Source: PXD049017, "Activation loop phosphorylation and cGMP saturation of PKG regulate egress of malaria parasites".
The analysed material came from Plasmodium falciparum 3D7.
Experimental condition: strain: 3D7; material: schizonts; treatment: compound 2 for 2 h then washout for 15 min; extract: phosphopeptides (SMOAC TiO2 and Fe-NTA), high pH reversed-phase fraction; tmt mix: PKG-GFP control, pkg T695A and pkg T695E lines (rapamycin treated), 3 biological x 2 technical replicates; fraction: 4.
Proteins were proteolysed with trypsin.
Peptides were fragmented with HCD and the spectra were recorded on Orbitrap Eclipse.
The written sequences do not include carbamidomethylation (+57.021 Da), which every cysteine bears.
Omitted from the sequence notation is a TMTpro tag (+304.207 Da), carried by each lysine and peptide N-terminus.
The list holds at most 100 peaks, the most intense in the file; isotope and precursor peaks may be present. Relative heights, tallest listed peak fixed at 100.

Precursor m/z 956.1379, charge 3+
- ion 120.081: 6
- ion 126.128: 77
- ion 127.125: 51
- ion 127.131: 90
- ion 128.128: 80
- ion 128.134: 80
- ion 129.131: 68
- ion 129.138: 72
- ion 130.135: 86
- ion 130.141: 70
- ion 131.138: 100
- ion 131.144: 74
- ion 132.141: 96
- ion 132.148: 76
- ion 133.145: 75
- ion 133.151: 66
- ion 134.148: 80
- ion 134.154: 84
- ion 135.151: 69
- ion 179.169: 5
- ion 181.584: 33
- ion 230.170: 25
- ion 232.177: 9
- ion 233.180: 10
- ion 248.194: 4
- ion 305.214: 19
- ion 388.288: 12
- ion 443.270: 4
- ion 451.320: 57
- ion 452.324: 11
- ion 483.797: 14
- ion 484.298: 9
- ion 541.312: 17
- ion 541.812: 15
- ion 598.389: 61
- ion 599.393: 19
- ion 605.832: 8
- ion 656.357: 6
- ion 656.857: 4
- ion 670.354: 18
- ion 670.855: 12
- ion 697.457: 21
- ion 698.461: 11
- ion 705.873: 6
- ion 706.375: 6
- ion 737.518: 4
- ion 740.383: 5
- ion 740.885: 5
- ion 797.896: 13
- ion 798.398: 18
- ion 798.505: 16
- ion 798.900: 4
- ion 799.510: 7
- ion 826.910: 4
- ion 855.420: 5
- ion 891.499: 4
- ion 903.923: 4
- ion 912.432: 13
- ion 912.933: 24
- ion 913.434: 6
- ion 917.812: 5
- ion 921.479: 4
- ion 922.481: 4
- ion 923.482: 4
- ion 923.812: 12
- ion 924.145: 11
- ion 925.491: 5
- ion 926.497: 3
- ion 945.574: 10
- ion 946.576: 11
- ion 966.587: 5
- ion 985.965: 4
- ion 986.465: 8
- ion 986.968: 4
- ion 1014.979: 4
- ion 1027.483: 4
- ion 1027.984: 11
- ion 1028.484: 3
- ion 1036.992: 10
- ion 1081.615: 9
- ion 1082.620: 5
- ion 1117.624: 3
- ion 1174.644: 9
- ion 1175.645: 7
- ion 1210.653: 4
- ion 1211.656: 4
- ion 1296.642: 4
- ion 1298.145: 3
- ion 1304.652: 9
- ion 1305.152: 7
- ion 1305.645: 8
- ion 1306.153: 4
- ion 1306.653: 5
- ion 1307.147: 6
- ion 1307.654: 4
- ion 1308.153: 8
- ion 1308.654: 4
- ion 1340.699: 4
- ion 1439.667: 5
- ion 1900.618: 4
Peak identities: [(451.320, "y1"), (598.389, "y2"), (697.457, "y3"), (798.505, "y4"), (945.574, "y5"), (1117.624, "y7"), (1174.644, "y8"), (737.518, "b1"), (966.587, "b3"), (483.797, "b3^2+"), (1081.615, "b4"), (541.312, "b4^2+"), (1210.653, "b5"), (605.832, "b5^2+"), (670.354, "b6^2+"), (705.873, "b7^2+"), (740.383, "b8-H3PO4^2+"), (797.896, "b9-H3PO4^2+"), (912.432, "b12-H3PO4^2+"), (985.965, "b13-H3PO4^2+"), (923.482, "precursor-H3PO4^3+"), (120.081, "imm(F)"), (305.214, "cleaved tag"), (126.128, "reporter ion"), (127.125, "reporter ion"), (127.131, "reporter ion"), (128.128, "reporter ion"), (128.134, "reporter ion"), (129.131, "reporter ion"), (129.138, "reporter ion"), (130.135, "reporter ion"), (130.141, "reporter ion"), (131.138, "reporter ion"), (131.144, "reporter ion"), (132.141, "reporter ion"), (132.148, "reporter ion"), (133.145, "reporter ion"), (133.151, "reporter ion"), (134.148, "reporter ion"), (134.154, "reporter ion"), (135.151, "reporter ion"), (452.324, "y1 iso1"), (484.298, "b3^2+ iso1"), (541.812, "b4^2+ iso1"), (599.393, "y2 iso1"), (670.855, "b6^2+ iso1"), (698.461, "y3 iso1"), (706.375, "b7^2+ iso1"), (740.885, "b8-H3PO4^2+ iso1"), (798.398, "b9-H3PO4^2+ iso1"), (798.900, "b9-H3PO4^2+ iso2"), (799.510, "y4 iso1"), (912.933, "b12-H3PO4^2+ iso1"), (913.434, "b12-H3PO4^2+ iso2"), (923.812, "precursor-H3PO4^3+ iso1"), (924.145, "precursor-H3PO4^3+ iso2"), (946.576, "y5 iso1"), (986.465, "b13-H3PO4^2+ iso1"), (986.968, "b13-H3PO4^2+ iso2"), (1082.620, "b4 iso1"), (1175.645, "y8 iso1"), (1211.656, "b5 iso1")]
Leading candidate: KNDDEEAS(ph)DGGDFTVFK [secure, 99%]
Chemical formula: C103[13C]21H192N23[15N]6O45P
Calculated mass: 2865.3891 Da
Backbone bonds with an ion: 13 of 16
Protein match: Eukaryotic translation initiation factor 3 subunit A (PF3D7_1212700, Q8I5S6)
Species: Plasmodium falciparum
Residues the ladder does not order: N2-D3, S8-D9, G11-D12